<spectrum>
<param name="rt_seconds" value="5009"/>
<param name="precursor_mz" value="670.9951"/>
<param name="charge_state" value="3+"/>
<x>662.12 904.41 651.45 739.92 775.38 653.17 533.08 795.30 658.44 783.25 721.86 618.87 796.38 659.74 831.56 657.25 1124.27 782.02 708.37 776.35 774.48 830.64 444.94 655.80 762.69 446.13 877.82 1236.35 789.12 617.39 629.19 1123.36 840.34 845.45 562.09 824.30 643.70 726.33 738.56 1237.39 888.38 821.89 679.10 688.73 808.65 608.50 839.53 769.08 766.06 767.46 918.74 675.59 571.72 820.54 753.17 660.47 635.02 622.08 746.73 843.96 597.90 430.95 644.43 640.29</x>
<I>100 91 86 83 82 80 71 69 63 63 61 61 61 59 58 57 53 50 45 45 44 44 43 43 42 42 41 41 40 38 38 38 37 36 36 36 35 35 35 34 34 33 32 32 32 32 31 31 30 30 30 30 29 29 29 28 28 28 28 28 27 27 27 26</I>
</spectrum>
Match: GAGAYICGEETALIESIEGK
ID confidence: 99%
Calculated mass: 2009.9616 Da
Error: +0.9 ppm
Explained intensity: 33%
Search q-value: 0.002
Neutral mass: 2009.963 Da
Order not shown by the fragments: G1-A4, Y5-C7, E9-A12, E15-S16, I17-E18, G19-K20
Peak identities:
533.08 → y5 or b6
562.09 → b12^2
618.87 → b13^2
659.74 → y12^2
662.12 → y6
675.59 → b14^2
688.73 → y13^2
739.92 → y14^2 or b15^2
775.38 → y7
776.35 → y7 13C
783.25 → b16^2
877.82 → y16^2
888.38 → y8
904.41 → b18^2
1123.36 → b12
1236.35 → b13
1237.39 → b13 13C

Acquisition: The proteins were cleaved with trypsin. Frag. method: CID. Low-resolution MS/MS; allow 0.5 m/z on fragment masses.